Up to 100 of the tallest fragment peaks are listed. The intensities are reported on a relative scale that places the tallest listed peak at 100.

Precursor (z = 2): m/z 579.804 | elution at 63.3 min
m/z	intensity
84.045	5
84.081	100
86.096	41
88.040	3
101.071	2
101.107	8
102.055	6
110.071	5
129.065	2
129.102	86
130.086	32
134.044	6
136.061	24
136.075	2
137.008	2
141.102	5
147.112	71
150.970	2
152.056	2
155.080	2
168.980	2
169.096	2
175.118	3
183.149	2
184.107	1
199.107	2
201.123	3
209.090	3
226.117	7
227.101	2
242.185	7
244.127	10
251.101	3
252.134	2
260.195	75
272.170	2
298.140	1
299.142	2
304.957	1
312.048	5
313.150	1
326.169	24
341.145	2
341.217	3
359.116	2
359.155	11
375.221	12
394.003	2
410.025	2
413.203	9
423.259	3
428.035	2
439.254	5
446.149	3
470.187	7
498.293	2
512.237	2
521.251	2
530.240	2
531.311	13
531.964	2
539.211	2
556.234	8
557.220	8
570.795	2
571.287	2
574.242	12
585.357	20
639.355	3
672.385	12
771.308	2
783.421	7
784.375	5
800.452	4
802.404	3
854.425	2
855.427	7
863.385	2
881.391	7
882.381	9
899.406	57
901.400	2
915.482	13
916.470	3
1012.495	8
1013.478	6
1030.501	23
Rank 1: KDDQSPLDIK
Match confidence: firm
Formula: C49H83N13O19; Calculated mass: 1157.5928 Da; Matched intensity: 83%; Bonds covered: 8 of 9; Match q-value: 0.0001; From protein: Microtubule-associated protein 2 (Map2, P15146); Protein positions: 1047-1056; Protein's organism: Rattus norvegicus; Measured neutral mass: 1157.593 Da; Order not fixed by the main ion series: P6-L7
Ions assigned: 84.081 is immonium K-NH3, 129.102 is y1-H2O, 260.195 is y2, 147.112 is y1, 899.406 is b8, 86.096 is immonium L/I, 130.086 is y1-NH3, 326.169 is int. PLD, 1030.501 is y9, 585.357 is y5, 915.482 is y8, 375.221 is y3, 574.242 is b5, 672.385 is y6, 359.155 is b3, 244.127 is b2, 882.381 is b8-NH3, 413.203 is int. SPLD, 1012.495 is b9, 101.107 is a1, 556.234 is b5-H2O, 557.220 is b5-NH3, 242.185 is y2-H2O, 470.187 is b4-NH3, 783.421 is y7-NH3, 881.391 is b8-H2O, 226.117 is b2-H2O, 1013.478 is y9-NH3, 784.375 is b7, 84.045 is immonium Q-NH3, 439.254 is int. PLDI, 800.452 is y7, 446.149 is int. DDQS, 88.040 is immonium D, 101.071 is immonium Q, 571.287 is precursor-NH3²⁺, 570.795 is precursor-H2O²⁺, 359.116 is int. DDQ, 227.101 is b2-NH3, 341.145 is b3-H2O, 313.150 is int. QSP

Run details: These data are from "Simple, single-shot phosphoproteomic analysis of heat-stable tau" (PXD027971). Species in the dataset: Macaca mulatta and Rattus norvegicus. Cleavage enzyme: trypsin. For these measurements the instrument was Q Exactive.